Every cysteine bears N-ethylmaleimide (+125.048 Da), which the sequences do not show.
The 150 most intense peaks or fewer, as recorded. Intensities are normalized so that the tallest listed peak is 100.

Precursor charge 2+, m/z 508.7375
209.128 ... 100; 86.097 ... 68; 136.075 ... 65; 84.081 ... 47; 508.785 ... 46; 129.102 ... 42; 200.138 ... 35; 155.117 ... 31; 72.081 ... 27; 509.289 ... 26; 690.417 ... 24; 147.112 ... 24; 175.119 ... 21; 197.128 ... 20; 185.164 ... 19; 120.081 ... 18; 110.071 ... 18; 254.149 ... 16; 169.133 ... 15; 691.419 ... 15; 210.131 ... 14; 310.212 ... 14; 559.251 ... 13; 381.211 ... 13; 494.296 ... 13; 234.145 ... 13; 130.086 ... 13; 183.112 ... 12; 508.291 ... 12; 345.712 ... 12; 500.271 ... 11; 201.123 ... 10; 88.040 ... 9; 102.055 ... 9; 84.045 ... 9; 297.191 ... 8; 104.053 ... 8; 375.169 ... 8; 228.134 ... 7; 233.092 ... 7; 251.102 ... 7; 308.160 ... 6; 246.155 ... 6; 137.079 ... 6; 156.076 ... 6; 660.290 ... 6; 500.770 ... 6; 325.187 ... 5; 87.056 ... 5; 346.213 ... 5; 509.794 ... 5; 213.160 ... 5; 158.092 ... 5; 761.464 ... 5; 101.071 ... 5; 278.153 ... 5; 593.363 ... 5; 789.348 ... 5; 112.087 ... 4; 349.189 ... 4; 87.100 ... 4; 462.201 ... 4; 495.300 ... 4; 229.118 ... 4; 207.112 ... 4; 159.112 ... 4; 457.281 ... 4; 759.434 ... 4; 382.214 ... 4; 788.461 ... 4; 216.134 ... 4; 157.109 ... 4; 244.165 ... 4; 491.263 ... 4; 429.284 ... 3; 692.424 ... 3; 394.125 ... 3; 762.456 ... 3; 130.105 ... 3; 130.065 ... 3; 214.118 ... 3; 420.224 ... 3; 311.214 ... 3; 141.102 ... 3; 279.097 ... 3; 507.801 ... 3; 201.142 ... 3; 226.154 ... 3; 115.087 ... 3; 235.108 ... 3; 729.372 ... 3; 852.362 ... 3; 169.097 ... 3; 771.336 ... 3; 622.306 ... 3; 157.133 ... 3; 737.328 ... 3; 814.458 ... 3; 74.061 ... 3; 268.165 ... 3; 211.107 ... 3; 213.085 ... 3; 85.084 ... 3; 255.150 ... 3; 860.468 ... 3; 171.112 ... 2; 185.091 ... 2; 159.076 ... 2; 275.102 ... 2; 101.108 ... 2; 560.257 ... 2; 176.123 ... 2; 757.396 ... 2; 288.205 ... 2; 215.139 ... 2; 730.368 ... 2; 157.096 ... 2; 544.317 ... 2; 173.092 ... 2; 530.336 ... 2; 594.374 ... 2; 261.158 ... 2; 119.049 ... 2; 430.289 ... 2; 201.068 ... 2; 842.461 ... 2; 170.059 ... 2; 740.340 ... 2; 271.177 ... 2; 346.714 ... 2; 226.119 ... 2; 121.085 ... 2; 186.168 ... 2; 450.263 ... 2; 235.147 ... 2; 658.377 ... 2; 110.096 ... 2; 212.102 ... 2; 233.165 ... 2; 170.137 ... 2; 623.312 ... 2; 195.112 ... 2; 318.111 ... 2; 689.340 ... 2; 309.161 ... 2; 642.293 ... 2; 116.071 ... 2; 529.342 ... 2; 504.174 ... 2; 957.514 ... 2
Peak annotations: 86.097 -> imm(L/I), 84.081 -> imm(K-NH3), 129.102 -> y1-H2O, 200.138 -> a2, 147.112 -> y1, 559.251 -> y4, 130.086 -> y1-NH3, 102.055 -> imm(E), 84.045 -> imm(E-H2O), 375.169 -> y2, 228.134 -> b2, 87.056 -> a1, 789.348 -> y6, 87.100 -> imm(L/I) 13C, 462.201 -> y3, 130.105 -> y1-H2O 13C, 201.142 -> a2 13C, 771.336 -> y6-H2O, 74.061 -> imm(T), 211.107 -> b2-NH3, 85.084 -> imm(K-NH3) 13C, 101.108 -> imm(K), 560.257 -> y4 13C, 642.293 -> y5-H2O
Top candidate: NLETPSCK (confident)
Monoisotopic mass: 1015.4644 Da | Mass error: -3.9 ppm | Bonds covered: 5 of 7 | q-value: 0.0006 | Protein: Adenylate kinase 2, mitochondrial (Ak2, P29410) | Protein's organism: Rattus norvegicus | Measured neutral mass: 1015.460 Da | Residues the ladder does not order: N1-L2, E3-T4
Another precursor seems to contribute: YDDMAAAMK [z=2] - 278.153 -> y2, 279.097 -> b2, 349.189 -> y3, 394.125 -> b3, 420.224 -> y4, 491.263 -> y5, 622.306 -> y6, 737.328 -> y7, 852.362 -> y8

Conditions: This sample is of Rattus norvegicus origin. Experimental condition: material: cardiac mitochondria; treatment: ex vivo ischemia-reperfusion; medium: hyperglycemic Krebs-Henseleit buffer. Digested with trypsin. The experiment used Q Exactive HF as its mass spectrometer.